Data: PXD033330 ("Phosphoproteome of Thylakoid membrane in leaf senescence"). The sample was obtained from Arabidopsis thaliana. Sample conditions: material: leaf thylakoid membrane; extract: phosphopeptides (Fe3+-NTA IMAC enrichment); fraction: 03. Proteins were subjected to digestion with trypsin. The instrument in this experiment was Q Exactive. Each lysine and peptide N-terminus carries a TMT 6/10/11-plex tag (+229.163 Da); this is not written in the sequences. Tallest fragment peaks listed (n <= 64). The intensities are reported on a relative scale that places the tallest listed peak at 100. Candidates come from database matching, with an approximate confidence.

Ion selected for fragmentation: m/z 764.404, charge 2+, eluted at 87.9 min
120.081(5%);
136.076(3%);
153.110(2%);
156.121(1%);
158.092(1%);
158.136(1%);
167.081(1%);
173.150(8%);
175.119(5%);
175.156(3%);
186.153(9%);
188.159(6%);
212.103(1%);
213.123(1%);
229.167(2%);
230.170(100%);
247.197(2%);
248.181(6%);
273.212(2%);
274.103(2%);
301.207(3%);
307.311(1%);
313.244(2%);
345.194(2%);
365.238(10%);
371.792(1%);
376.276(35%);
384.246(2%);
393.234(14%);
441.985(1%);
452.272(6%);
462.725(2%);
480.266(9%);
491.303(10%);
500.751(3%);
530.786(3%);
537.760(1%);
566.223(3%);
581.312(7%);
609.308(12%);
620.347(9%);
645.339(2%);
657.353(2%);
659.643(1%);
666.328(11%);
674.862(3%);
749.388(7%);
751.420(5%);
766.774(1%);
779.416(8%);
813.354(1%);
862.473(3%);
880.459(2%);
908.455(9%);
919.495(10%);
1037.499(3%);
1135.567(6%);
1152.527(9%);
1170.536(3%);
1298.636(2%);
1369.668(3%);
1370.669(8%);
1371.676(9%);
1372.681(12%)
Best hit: YSEGLEEDK
How sure: almost certain
Other candidates: none
Mods: only the fixed ones
Elemental formula: C61[13C]8H108N12[15N]2O24
Theoretical neutral mass: 1526.7870 Da
Share of listed intensity explained: 69%
Cleavages seen: 8 of 8
Protein match: Small ribosomal subunit protein uS3c (rps3, P56798)
Residues the ladder does not order: none
Fragment annotation:
  136.076 Y immonium
  230.170 tag ion
  274.103 SEG internal
  365.238 a1
  376.276 y1
  393.234 b1
  452.272 a2
  480.266 b2
  491.303 y2
  581.312 a3
  609.308 b3
  620.347 y3
  666.328 b4
  749.388 y4
  751.420 a5
  779.416 b5
  862.473 y5
  880.459 a6
  908.455 b6
  919.495 y6
  1037.499 b7
  1135.567 y8
  1152.527 b8